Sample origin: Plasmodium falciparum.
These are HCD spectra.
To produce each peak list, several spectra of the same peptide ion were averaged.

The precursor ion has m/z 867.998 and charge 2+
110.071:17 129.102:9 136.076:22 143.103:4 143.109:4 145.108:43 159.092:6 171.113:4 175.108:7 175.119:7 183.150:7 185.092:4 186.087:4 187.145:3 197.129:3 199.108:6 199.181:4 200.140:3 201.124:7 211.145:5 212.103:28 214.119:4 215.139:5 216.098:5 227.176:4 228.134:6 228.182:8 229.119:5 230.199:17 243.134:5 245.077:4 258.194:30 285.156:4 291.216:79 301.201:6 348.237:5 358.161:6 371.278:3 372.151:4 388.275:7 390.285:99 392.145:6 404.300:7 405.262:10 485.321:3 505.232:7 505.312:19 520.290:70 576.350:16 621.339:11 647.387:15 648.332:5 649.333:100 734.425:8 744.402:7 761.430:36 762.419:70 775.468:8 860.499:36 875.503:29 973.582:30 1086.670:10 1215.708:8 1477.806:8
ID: [iTRAQ4plex]-IFDEIIVNAADVK[iTRAQ4plex] (confidence 99%)
Mods: an iTRAQ 4-plex tag on the N-terminus and an iTRAQ 4-plex tag on K13
Share of listed intensity explained: 79%
Bond coverage: 12 of 12
Order taken from the database: none
Identified fragments:
110.071 17 unassigned
129.102 9 unassigned
136.076 22 unassigned
143.103 4 unassigned
143.109 4 unassigned
145.108 43 cleaved tag
159.092 6 unassigned
171.113 4 unassigned
175.108 7 unassigned
175.119 7 unassigned
183.150 7 unassigned
185.092 4 unassigned
186.087 4 int. NA
187.145 3 unassigned
197.129 3 unassigned
199.108 6 unassigned
199.181 4 int. II-CO
200.140 3 unassigned
201.124 7 unassigned
211.145 5 unassigned
212.103 28 unassigned
214.119 4 int. VN
215.139 5 int. EI-CO
216.098 5 unassigned
227.176 4 int. II
228.134 6 unassigned
228.182 8 unassigned
229.119 5 unassigned
230.199 17 a1
243.134 5 int. EI
245.077 4 int. DE
258.194 30 b1
285.156 4 int. VNA
291.216 79 y1
301.201 6 unassigned
348.237 5 unassigned
358.161 6 int. DEI
371.278 3 unassigned
372.151 4 int. NAAD
388.275 7 unassigned
390.285 99 y2
392.145 6 int. FDE
404.300 7 unassigned
405.262 10 b2
485.321 3 unassigned
505.232 7 int. FDEI
505.312 19 y3
520.290 70 b3
576.350 16 y4
621.339 11 a4
647.387 15 y5
648.332 5 unassigned
649.333 100 b4
734.425 8 a5
744.402 7 b5-H2O
761.430 36 y6
762.419 70 b5
775.468 8 unassigned
860.499 36 y7
875.503 29 b6
973.582 30 y8
1086.670 10 y9
1215.708 8 y10
1477.806 8 y12